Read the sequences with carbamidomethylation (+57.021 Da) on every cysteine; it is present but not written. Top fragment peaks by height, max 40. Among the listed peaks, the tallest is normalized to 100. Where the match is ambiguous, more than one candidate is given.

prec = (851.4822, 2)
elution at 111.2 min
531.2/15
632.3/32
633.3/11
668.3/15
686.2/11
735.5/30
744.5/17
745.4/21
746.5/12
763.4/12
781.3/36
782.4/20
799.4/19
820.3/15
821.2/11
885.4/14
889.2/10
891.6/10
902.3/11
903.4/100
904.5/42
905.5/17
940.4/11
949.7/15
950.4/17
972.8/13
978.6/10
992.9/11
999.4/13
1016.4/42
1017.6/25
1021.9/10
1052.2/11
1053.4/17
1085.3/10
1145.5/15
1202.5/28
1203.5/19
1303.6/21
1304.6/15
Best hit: TILATGELGTLTNVYK(+8) [99%]
Calculated mass: 1700.9440 Da; Matched intensity: 64%; Cleavages seen: 9 of 15; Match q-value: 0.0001; Protein match: Deoxyribose-phosphate aldolase (DERA, Q9Y315); Organism: Homo sapiens; Order not shown by the fragments: T1-I2, L3-A4, G9-T10, N13-K16
Peak labels:
* 531.2 = y4
* 632.3 = y5
* 745.4 = y6
* 903.4 = y8
* 1016.4 = y9
* 1145.5 = y10
* 1202.5 = y11
* 1303.6 = y12
* 744.5 = y14++
* 686.2 = b7
* 799.4 = b8
* 885.4 = y8-H2O
* 668.3 = b7-H2O
* 781.3 = b8-H2O
* 633.3 = y5 13C
* 746.5 = y6 13C
* 782.4 = b8-H2O 13C
* 904.5 = y8 13C
* 1203.5 = y11 13C
* 1304.6 = y12 13C

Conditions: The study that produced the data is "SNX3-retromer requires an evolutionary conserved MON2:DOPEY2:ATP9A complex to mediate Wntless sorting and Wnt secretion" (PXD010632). The sample analysed here came from Homo sapiens. Experimental condition: strain: RPE-1; material: cell lysate; extract: GFP nanotrap immunoprecipitation; silac channels: GFP (light), GFP-SNX3 (medium), GFP-SNX12 (heavy). Protease for the digest: trypsin. Fragmentation was carried out by CID, with LTQ Orbitrap Velos as the instrument. The fragment scans are low resolution (about ±0.5 m/z).